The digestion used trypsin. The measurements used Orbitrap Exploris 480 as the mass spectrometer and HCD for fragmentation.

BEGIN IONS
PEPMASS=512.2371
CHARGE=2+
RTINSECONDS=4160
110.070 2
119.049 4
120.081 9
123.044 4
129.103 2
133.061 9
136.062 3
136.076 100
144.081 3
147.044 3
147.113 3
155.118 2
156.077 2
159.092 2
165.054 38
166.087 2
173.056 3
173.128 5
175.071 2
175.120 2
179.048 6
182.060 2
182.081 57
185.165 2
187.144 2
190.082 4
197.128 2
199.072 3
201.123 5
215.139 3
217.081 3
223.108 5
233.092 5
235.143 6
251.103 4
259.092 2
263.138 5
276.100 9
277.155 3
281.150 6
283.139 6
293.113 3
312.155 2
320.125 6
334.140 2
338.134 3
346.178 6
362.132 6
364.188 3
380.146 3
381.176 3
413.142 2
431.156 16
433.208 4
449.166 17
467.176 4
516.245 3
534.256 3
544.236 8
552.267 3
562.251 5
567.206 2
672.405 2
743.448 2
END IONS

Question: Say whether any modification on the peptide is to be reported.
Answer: No, nothing to report.

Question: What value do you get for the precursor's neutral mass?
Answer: Multiplying (m/z − 1.00728) by 2 gives a neutral mass of 1022.460 Da.

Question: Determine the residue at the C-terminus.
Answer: It is tyrosine (Y).

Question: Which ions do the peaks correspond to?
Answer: 182.081 y1, 281.150 y2, 217.081 b2, 380.146 b3, 467.176 b4, 263.138 y2-H2O, 199.072 b2-H2O, 362.132 b3-H2O, 449.166 b4-H2O, 562.251 b5-H2O, 173.128 int SI-CO, 201.123 int SI, 223.108 int SY-CO, 233.092 int SY-H2O, 251.103 int SY, 277.155 int IY, 320.125 int SYS-H2O, 338.134 int SYS, 346.178 int YSI-H2O, 364.188 int YSI, 136.076 immonium Y

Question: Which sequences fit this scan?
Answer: {"ESYSIYVY": "98%"}

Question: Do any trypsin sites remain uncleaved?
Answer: Zero.

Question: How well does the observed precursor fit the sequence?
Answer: The theoretical m/z is 512.2371, which gives an error of 0.0 ppm.